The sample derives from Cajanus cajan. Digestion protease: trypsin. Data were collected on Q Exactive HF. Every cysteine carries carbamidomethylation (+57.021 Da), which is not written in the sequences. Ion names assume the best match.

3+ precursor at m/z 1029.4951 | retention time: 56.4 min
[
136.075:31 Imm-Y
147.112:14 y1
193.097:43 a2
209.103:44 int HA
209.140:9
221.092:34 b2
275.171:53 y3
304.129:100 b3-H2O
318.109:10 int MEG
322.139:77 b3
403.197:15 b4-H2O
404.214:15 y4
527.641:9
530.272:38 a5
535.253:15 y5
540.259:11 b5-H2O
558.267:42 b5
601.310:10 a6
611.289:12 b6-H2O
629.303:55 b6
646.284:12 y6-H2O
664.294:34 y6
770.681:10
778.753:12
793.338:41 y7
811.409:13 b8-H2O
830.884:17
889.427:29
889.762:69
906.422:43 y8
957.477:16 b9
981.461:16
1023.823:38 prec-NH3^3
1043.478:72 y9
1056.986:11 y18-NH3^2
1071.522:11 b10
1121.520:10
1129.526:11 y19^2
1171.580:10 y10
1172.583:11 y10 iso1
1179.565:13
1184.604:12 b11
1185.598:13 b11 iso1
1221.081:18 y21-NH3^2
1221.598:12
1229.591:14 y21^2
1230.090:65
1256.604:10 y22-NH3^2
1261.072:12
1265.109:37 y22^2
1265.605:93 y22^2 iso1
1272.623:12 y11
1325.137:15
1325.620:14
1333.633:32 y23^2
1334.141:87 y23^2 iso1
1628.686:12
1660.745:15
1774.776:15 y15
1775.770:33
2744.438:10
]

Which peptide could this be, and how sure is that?
GYTVHATVQNLKDEEETKHLEEMEGAK
Probability correct: 99%